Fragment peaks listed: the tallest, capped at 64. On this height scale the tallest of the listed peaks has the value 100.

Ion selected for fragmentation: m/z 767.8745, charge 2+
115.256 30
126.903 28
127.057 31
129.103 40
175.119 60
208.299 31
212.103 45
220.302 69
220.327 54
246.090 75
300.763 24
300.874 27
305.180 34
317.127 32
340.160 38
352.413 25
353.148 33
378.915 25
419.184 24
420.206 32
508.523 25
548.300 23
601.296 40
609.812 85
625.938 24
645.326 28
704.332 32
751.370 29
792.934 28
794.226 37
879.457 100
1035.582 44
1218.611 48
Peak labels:
- 129.10: y1-18
- 246.09: b2
- 305.18: y3
- 317.13: b3
- 340.16: PNQ internal
- 420.21: y4
- 548.30: y5
- 601.30: y11-17^2+
- 609.81: y11^2+
- 645.33: y12^2+
- 879.46: y8
- 1218.61: y11
Suggested sequence: MNAPNQPPHKDTGK
Reliability: highly likely
Theoretical neutral mass: 1533.7358 Da | Matched intensity: 44% | Cleavages seen: 6 of 13 | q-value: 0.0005 | Protein: Mitogen-activated protein kinase kinase kinase 4 (MAP3K4, Q9Y6R4) | Position in protein: 117-130 | Observed mass: 1533.734 Da | Stretches of unproven order: M1-N2, P4-Q6, P7-H9, T12-K14

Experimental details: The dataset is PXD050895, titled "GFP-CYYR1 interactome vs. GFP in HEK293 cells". The sample was obtained from Homo sapiens. Conditions of this sample: strain: HEK293; material: cell lysate; extract: GFP-Trap affinity pull-down. The protease here was trypsin. Run on Q Exactive HF-X, fragmented with HCD.